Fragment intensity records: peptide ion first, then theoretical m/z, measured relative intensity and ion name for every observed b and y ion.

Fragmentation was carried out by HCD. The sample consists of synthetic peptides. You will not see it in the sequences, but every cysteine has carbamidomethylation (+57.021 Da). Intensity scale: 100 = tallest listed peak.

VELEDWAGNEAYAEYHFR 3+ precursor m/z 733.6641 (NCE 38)
175.119 28 y1
229.118 100 b2
230.127 11 y3 2+
322.187 20 y2
342.202 9 b3
376.180 6 y5 2+
459.246 27 y3
622.310 46 y4
751.352 31 y5
822.389 64 y6
843.388 3 b7
985.453 68 y7
1056.490 52 y8
1185.532 16 y9
1299.575 9 y10
1356.597 33 y11
1427.634 16 y12

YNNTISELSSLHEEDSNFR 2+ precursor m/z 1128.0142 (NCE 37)
175.119 22 y1
278.114 79 b2
322.187 8 y2
392.156 20 b3
493.204 26 b4
523.262 100 y4
638.289 23 y5
767.332 32 y6
896.374 33 y7
1033.433 68 y8
1146.517 24 y9
1233.549 27 y10
1320.582 56 y11
1433.666 31 y12
1562.708 12 y13
1649.740 41 y14
1762.824 7 y15

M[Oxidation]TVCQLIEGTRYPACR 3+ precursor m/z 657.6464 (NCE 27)
175.119 13 y1
249.090 21 b2
348.159 8 b3
490.740 9 y8 2+
555.261 12 y9 2+
611.803 23 y10 2+
668.346 24 y11 2+
732.375 34 y12 2+
812.390 100 y13 2+
861.924 49 y14 2+
862.416 42 b7
912.448 13 y15 2+

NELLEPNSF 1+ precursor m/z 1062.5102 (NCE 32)
166.086 2 y1
244.093 84 b2
253.118 7 y2
357.177 100 b3
367.161 14 y3
464.214 81 y4
470.261 14 b4
593.257 4 y5
599.304 5 b5

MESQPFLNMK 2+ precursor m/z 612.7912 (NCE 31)
147.113 26 y1
261.090 46 b2
278.153 5 y2
348.122 8 b3
375.204 8 y6 2+
392.196 13 y3
476.181 1 b4
505.280 10 y4
652.349 7 y5
749.401 100 y6
877.460 3 y7
964.492 47 y8
1093.535 8 y9

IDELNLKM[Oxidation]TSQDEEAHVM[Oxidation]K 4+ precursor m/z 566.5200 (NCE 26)
147.113 2 y1
229.118 20 b2
265.641 1 y4 2+
294.148 3 y2
301.160 1 y5 2+
358.161 9 b3
393.217 3 y3
430.203 4 y7 2+
471.245 1 b4
487.716 3 y8 2+
522.569 1 y13 3+
530.276 4 y4
551.745 3 y9 2+
560.264 6 y14 3+
585.288 3 b5
595.261 3 y10 2+
598.278 10 y15 3+
601.313 4 y5
635.973 16 y16 3+
645.785 4 y11 2+
678.987 43 y17 3+
698.372 1 b6
706.322 1 b18 3+
717.330 100 y18 3+
719.303 5 y12 2+
730.355 3 y6
783.350 5 y13 2+
839.892 3 y14 2+
859.398 3 y7
896.914 6 y15 2+
953.456 2 y16 2+
974.425 6 y8
1102.483 1 y9

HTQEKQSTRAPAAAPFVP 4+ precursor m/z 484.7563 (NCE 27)
116.071 48 y1
215.139 2 y2
239.114 2 b2
469.576 3 b13 3+
493.255 31 b14 3+
525.606 14 b15 3+
574.629 4 b16 3+
584.297 1 b10 2+
668.342 1 b12 2+
703.860 9 b13 2+
739.379 100 b14 2+
787.905 4 b15 2+
861.440 44 b16 2+

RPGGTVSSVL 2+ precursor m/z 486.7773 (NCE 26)
132.102 71 y1
231.170 7 y2
284.664 6 b6 2+
371.696 6 b8 2+
421.230 47 b9 2+
469.252 17 b5
568.320 16 b6
655.352 12 b7
742.384 100 b8
841.453 74 b9